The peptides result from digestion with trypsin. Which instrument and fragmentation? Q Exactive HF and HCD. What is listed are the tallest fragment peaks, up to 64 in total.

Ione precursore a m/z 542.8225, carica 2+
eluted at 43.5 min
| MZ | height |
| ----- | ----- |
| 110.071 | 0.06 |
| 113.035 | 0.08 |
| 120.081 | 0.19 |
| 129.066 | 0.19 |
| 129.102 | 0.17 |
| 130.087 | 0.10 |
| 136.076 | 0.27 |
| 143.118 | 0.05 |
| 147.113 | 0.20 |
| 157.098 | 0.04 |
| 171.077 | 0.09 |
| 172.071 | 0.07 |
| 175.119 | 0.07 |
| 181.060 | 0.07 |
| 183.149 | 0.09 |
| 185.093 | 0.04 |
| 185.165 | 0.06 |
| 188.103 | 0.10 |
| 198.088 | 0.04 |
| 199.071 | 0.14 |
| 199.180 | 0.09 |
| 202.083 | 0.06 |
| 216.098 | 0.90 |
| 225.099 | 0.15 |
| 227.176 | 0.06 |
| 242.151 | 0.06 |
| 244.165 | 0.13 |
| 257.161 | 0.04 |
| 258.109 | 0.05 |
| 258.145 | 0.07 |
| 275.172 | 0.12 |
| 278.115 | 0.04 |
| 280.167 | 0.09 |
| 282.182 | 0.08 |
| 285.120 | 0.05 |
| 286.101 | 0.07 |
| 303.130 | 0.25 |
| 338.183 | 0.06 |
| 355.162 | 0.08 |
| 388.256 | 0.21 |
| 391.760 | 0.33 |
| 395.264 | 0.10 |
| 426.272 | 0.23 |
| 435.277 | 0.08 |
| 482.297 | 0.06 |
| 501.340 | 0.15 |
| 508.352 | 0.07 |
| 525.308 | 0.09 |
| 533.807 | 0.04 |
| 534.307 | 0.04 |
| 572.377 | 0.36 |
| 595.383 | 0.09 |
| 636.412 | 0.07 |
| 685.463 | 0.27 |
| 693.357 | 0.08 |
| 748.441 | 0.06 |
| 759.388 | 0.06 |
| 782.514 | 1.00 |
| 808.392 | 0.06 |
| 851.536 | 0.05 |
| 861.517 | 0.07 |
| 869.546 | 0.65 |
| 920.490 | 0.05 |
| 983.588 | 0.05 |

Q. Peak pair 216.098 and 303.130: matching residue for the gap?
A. The gap is 87.032, which matches serine (S), residue mass 87.032.

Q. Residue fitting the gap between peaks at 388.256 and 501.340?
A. The gap equals 113.084 and corresponds to leucine or isoleucine (L/I), which has a residue mass of 113.084.

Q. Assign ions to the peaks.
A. {"y1-H2O": 129.102, "y1-NH3": 130.087, "y1": 147.113, "int SP-CO": 157.098, "int SP": 185.093, "a2": 188.103, "b2-H2O": 198.088, "b2-NH3": 199.071, "int LL-CO": 199.180, "int NS": 202.083, "b2": 216.098, "int LL": 227.176, "int LQ": 242.151, "y2-H2O": 257.161, "y2-NH3": 258.145, "y2": 275.172, "int PLA": 282.182, "b3-H2O": 285.120, "b3-NH3": 286.101, "b3": 303.130, "y3": 388.256, "y7(2+)": 391.760, "int PLAL": 395.264, "y8-H2O(2+)": 426.272, "y8(2+)": 435.277, "y4": 501.340, "int PLALL": 508.352, "precursor-NH3(2+)": 534.307, "y5": 572.377, "int PLALLQ": 636.412, "y6": 685.463, "y7": 782.514, "y8-H2O": 851.536, "y8": 869.546, "y9": 983.588}

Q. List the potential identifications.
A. TNSPLALLQK (secure)